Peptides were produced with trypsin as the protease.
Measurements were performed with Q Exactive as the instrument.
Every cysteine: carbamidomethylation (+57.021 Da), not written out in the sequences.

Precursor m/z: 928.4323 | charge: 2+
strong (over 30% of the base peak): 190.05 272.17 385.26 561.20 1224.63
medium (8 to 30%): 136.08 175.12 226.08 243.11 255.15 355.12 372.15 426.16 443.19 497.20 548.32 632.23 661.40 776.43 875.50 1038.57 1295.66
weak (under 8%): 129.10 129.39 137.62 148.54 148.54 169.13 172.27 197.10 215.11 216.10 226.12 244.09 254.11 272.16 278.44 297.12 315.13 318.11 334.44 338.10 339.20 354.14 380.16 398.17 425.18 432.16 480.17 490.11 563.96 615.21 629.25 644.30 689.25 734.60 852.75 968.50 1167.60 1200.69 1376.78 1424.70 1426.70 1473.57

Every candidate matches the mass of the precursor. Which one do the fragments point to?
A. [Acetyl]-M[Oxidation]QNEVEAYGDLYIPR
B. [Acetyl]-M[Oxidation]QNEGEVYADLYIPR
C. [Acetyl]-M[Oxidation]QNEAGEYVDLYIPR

The peptide is [Acetyl]-M[Oxidation]QNEAGEYVDLYIPR (C).

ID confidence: near certain, 99%
Ions assigned: immonium Y (136.08), y1 (175.12), b1 (190.05), internal QN-CO (215.11), internal NE-CO (216.10), internal NE-H2O (226.08), internal QN (243.11), internal NE (244.09), b2-CH4SO (254.11), y2-NH3 (255.15), y2 (272.17), internal NEA-H2O (297.12), internal NEA (315.13), b2 (318.11), internal QNE-H2O (354.14), internal QNE (372.15), y3 (385.26), b3 (432.16), internal QNEA (443.19), b4-CH4SO (497.20), y4 (548.32), b4 (561.20), b5-NH3 (615.21), b5 (632.23), y5 (661.40), b6 (689.25), y6 (776.43), y7 (875.50), y8 (1038.57), y9 (1167.60), y10 (1224.63), y11 (1295.66), y12 (1424.70)